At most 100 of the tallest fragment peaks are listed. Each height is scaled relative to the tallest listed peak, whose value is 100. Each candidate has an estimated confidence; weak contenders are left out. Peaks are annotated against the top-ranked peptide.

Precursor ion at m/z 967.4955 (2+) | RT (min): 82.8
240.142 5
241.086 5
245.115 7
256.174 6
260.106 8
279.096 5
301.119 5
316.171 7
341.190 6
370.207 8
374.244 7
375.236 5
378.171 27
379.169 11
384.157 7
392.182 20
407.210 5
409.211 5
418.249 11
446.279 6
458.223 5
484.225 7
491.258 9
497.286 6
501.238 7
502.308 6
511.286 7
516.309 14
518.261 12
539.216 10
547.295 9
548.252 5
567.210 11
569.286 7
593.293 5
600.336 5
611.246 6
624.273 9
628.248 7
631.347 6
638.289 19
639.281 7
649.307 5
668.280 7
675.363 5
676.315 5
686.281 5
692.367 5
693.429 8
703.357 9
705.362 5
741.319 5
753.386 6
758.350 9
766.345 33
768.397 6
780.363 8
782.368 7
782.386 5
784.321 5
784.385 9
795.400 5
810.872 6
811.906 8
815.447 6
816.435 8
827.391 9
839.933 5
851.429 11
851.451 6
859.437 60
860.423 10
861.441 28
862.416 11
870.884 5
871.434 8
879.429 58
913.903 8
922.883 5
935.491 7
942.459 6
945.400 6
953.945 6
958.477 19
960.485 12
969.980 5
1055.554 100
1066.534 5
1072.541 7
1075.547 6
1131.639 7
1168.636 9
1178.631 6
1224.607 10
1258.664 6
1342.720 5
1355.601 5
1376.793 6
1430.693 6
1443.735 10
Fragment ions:
374.244	y3+ +LNK
516.309	y5+ +AA
631.347	y6+ +D
859.437	y8+ +PM
1055.554	y10+ +PV
1168.636	y11+ +L
1443.735	y13+ +M[Oxidation]Q
378.171	b3+ +VDY
491.258	b4+ +I
638.289	b5+ +M[Oxidation]
766.345	b6+ +Q
879.429	b7+ +L
1075.547	b9+ +PV
851.429	y15-H2O++
862.416	b7-NH3+
935.491	precursor-CH4SO++
958.477	precursor-H2O++
370.207	int AALN
392.182	int DYI
539.216	int DYIM[Oxidation]
Rank 1: VDYIM[Oxidation]QLPVPMDAALNK [99%]
Elemental formula: C86H140N20O26S2; Calculated monoisotopic mass: 1932.9689 Da; Backbone bonds with an ion: 9 of 16; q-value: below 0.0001

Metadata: The analysed material came from Homo sapiens. Pathological Tau was isolated from post-mortem brains of people with different tauopathies (Alzheimer disease, familial AD, chronic traumatic encephalopathy, corticobasal degeneration, Pick's disease, progressive supranuclear palsy, dementia with Lewy bodies) and healthy controls to map disease-specific post-translational modifications. This subset holds data-dependent acquisition runs of sarkosyl-insoluble Tau fractions from Alzheimer disease and chronic traumatic encephalopathy cases. Sample details: material: cerebral cortex; clinical group: chronic traumatic encephalopathy; extract: sarkosyl-insoluble fraction. The proteins had been digested by trypsin. Recorded on timsTOF Pro.